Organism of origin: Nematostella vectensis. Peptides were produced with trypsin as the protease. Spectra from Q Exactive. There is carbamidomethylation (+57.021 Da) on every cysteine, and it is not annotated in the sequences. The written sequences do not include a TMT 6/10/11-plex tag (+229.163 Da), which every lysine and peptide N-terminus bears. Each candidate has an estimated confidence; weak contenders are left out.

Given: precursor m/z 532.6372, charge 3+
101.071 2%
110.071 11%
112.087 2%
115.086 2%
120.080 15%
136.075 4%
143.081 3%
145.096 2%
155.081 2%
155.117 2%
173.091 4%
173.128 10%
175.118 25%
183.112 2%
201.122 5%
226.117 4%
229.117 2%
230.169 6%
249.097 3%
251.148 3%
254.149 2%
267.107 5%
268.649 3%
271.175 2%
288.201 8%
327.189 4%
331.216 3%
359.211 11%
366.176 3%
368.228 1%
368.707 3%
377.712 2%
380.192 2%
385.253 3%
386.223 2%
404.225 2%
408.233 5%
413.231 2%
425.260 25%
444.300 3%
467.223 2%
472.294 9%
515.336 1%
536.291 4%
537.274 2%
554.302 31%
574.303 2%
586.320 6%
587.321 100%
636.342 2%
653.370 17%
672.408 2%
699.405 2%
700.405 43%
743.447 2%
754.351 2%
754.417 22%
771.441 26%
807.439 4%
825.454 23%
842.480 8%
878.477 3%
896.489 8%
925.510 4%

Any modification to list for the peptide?
Negative.

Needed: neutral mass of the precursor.
Mass (neutral) 1594.890 Da, computed as (m/z − 1.00728) × 3.

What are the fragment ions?
110.071 = imm. H, 112.087 = imm. R-NH3, 115.086 = internal-AA-CO, 143.081 = internal-AA, 145.096 = internal-AT-CO, 155.081 = internal-AT-H2O, 173.091 = internal-AT, 173.128 = internal-TV-CO, 175.118 = y1, 183.112 = internal-TV-H2O, 201.122 = internal-TV, 229.117 = internal-ID, 230.169 = tag ion, 249.097 = internal-EH-H2O, 251.148 = internal-HL, 267.107 = internal-EH, 268.649 = y4-H2O^2, 271.175 = y2-NH3, 288.201 = y2, 327.189 = y5^2, 331.216 = a1, 359.211 = b1, 366.176 = internal-VEH, 368.707 = y6-H2O^2, 377.712 = y6^2, 380.192 = internal-EHL, 404.225 = y7-H2O^2, 408.233 = y3-NH3, 413.231 = y7^2, 425.260 = y3, 444.300 = a2, 467.223 = internal-TVEH, 472.294 = b2, 536.291 = y4-H2O, 537.274 = y4-NH3, 554.302 = y4, 587.321 = b3, 636.342 = y5-NH3, 653.370 = y5, 672.408 = a4, 700.405 = b4, 743.447 = a5, 754.417 = y6, 771.441 = b5, 807.439 = y7-H2O, 825.454 = y7, 842.480 = b6, 878.477 = y8-H2O, 896.489 = y8, 925.510 = b7-H2O

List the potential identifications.
EIDIAATVEHLR
Match probability: 0.99

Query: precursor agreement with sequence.
The calculated m/z is 532.6367, so the error is +1.0 ppm.

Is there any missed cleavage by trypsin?
The peptide contains none.

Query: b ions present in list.
b1, b2, b3, b4, b5 and b6.

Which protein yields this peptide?
Receptor-type tyrosine-protein phosphatase N2 (NEMVEDRAFT_v1g82385, A7RI09), residues 257 to 268.